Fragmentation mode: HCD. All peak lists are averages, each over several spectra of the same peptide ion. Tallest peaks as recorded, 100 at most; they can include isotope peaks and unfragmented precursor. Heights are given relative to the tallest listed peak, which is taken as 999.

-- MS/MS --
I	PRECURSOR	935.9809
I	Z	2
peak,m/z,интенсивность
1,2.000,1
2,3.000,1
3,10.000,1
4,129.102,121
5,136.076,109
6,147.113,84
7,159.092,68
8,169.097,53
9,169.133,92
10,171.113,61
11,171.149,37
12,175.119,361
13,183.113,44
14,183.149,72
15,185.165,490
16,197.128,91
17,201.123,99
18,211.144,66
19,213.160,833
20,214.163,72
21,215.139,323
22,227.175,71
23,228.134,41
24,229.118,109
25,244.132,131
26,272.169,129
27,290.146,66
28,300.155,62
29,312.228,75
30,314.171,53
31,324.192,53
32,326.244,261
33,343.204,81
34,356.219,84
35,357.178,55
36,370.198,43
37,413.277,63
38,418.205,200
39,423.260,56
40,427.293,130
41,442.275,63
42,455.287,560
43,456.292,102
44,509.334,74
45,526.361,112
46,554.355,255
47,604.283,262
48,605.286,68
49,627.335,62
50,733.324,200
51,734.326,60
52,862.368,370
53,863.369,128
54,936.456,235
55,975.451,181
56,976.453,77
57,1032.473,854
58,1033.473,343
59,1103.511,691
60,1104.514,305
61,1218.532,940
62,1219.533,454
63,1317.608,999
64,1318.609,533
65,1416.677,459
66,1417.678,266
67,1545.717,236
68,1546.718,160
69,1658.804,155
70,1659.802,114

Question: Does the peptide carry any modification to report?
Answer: No, none to report.

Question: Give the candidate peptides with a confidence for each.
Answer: LVLEVVDAGIEEWGADR
Match probability: 0.99
Other contenders: nothing close

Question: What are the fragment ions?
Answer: 175.119 -> y1; 290.146 -> y2; 418.205 -> y4; 604.283 -> y5; 733.324 -> y6; 862.368 -> y7; 975.451 -> y8; 1032.473 -> y9; 1103.511 -> y10; 1218.532 -> y11; 1317.608 -> y12; 1416.677 -> y13; 1545.717 -> y14; 1658.804 -> y15; 213.160 -> b2; 326.244 -> b3; 455.287 -> b4; 554.355 -> b5; 185.165 -> a2; 427.293 -> a4; 526.361 -> a5; 171.113 -> int GI; 201.123 -> int EV-CO; 229.118 -> int EV; 300.155 -> int GIE; 314.171 -> int VVD; 357.178 -> int DAGI; 159.092 -> immonium W; 214.163 -> b2 M+1; 456.292 -> b4 M+1; 605.286 -> y5 M+1; 734.326 -> y6 M+1; 863.369 -> y7 M+1; 976.453 -> y8 M+1; 1033.473 -> y9 M+1; 1104.514 -> y10 M+1; 1219.533 -> y11 M+1; 1318.609 -> y12 M+1; 1417.678 -> y13 M+1; 1546.718 -> y14 M+1; 1659.802 -> y15 M+1